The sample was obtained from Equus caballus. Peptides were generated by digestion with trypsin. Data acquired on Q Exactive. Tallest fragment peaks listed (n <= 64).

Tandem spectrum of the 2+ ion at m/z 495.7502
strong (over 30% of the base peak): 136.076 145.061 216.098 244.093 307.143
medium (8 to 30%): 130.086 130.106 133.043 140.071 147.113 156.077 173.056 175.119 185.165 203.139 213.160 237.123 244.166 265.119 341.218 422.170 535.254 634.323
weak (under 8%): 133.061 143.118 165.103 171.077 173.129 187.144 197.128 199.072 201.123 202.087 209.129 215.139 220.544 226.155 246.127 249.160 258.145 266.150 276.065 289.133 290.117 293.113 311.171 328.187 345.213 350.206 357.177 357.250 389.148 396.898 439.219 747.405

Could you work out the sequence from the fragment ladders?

The precursor at m/z 495.7502 with charge 2+ has a neutral mass of 989.486 Da.

For the y series, read from the C-terminus and start from water plus a proton (19.018):
y1 147.113: +128.095 = K
y2 307.143: +160.030 = C(+57.02)
y3 422.170: +115.027 = D
y4 535.254: +113.084 = L/I
y5 634.323: +99.069 = V
y6 747.405: +113.082 = L/I
Step from the final y ion to the whole peptide (MH+): 243.09 = a gap that fits D + Q, or E + N, or G + W (order open)

b ladder, read from the N-terminal end, beginning with a proton (1.007):
b1 173.056: +172.049 = D with the terminal +57.02
b2 244.093: +71.037 = A
b3 357.177: +113.084 = L/I

The matched peptide is (cam)-DAIVLDC(cam)K, calculated mass 989.485 Da. Note that the steps do not separate L from I.

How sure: 85%
Fragment annotation:
| m/z | ion |
|---|---|
| 130.09 | y1-NH3 |
| 133.04 | imm(C(cam)) |
| 145.06 | a1 |
| 147.11 | y1 |
| 173.06 | b1 |
| 185.17 | internal IV-CO |
| 213.16 | internal IV |
| 216.10 | a2 |
| 244.09 | b2 |
| 276.07 | internal DC(cam) |
| 289.13 | y2-H2O |
| 290.12 | y2-NH3 |
| 307.14 | y2 |
| 328.19 | internal VLD |
| 357.18 | b3 |
| 389.15 | internal LDC(cam) |
| 422.17 | y3 |
| 535.25 | y4 |
| 634.32 | y5 |
| 747.41 | y6 |